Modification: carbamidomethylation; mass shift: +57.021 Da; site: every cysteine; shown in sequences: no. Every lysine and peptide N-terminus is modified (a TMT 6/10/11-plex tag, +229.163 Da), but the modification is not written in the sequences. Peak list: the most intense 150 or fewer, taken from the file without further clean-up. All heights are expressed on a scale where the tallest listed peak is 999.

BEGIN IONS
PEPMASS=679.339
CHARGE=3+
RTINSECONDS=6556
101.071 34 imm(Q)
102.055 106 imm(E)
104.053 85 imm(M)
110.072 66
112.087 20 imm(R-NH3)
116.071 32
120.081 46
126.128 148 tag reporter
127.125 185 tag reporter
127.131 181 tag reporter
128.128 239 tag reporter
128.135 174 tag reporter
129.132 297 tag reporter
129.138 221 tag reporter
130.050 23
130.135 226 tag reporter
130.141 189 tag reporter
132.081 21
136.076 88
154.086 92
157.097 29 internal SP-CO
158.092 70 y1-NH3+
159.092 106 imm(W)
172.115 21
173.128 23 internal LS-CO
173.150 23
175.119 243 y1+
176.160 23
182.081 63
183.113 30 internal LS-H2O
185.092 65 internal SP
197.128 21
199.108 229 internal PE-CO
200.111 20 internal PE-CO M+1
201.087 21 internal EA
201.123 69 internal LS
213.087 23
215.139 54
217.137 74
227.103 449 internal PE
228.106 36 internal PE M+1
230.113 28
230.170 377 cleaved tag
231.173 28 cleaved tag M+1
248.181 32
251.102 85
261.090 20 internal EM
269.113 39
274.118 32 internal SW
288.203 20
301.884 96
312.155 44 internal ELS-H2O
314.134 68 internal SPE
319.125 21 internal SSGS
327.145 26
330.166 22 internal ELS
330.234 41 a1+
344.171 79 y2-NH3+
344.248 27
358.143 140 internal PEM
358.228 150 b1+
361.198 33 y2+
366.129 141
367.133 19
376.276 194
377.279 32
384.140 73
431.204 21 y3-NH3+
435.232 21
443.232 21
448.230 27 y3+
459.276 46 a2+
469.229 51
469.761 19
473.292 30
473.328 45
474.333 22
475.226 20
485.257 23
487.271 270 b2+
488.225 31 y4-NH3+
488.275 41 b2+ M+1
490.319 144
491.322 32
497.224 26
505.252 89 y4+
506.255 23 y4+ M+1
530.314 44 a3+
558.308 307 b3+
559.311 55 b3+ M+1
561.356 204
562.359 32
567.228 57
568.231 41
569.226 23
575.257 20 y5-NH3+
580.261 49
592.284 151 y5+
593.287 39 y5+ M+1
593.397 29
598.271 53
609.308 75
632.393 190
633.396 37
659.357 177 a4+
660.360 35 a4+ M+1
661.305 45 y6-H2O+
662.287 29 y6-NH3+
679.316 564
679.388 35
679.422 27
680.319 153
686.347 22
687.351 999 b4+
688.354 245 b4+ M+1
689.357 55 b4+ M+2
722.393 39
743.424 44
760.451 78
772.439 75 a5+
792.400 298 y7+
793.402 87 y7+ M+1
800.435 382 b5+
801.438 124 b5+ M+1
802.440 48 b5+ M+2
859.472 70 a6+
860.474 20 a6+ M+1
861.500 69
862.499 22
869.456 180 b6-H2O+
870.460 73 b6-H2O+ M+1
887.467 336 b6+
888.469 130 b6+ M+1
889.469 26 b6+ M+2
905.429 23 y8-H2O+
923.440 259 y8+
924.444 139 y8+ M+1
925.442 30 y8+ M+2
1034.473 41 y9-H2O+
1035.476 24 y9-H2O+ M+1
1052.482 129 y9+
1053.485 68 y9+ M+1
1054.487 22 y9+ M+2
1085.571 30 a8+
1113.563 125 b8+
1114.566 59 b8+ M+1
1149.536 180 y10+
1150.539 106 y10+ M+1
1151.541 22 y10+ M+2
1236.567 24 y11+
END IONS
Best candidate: QEAELSPEMISSGSWR (confidence 99%)
Modified residues: only the fixed ones; Calculated mass: 2034.9883 Da; Intensity explained: 73%; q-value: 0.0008; Source protein: Phenylalanine--tRNA ligase alpha subunit (Farsa, Q8C0C7); Protein's organism: Mus musculus; Precursor neutral mass: 2034.995 Da

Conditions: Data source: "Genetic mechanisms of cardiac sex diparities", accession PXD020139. Species: Mus musculus. Experimental condition: material: heart; mixed conditions: sexes and strains or genotypes in one TMT set; fraction: 3. Protein cleavage by trypsin. The instrument in this experiment was Q Exactive HF; ions were fragmented by HCD.